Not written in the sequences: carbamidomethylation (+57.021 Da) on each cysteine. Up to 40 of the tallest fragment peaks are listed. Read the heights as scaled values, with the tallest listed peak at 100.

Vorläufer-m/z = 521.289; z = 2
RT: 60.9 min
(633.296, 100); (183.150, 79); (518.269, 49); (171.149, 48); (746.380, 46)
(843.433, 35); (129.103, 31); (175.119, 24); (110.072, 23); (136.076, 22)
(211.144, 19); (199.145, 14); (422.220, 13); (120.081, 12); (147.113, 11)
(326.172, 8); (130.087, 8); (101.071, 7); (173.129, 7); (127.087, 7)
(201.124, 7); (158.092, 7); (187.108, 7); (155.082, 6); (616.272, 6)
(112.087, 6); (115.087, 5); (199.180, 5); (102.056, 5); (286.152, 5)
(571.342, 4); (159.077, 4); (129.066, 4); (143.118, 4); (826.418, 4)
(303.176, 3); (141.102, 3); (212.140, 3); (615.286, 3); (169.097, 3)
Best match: VVPLN(deam)SQQR
Confidence in the match: high
Modifications: deamidation on N5
Chemical formula: C44H76N14O15
Matched intensity: 72%
Bonds covered: 6 of 8
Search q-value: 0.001
Protein: General L-amino acid-binding periplasmic protein AapJ (aapJ_3, A0ABR4RH99)
Position in protein: 78-86
Precursor neutral mass: 1040.563 Da
Annotated peaks: 175.119 = y1; 303.176 = y2; 518.269 = y4; 633.296 = y5; 746.380 = y6; 843.433 = y7; 422.220 = y7++; 199.145 = b2; 158.092 = y1-NH3; 286.152 = y2-NH3; 615.286 = y5-H2O; 616.272 = y5-NH3; 171.149 = a2; 183.150 = int. PL-CO; 211.144 = int. PL; 326.172 = int. PLN(deam); 101.071 = imm Q; 112.087 = imm R-NH3

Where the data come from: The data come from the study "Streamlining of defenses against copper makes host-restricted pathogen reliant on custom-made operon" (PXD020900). Taxon: Bordetella bronchiseptica. The sample: material: cells; medium: Stainer-Scholte medium. The digesting enzyme was trypsin. Data were collected on Q Exactive.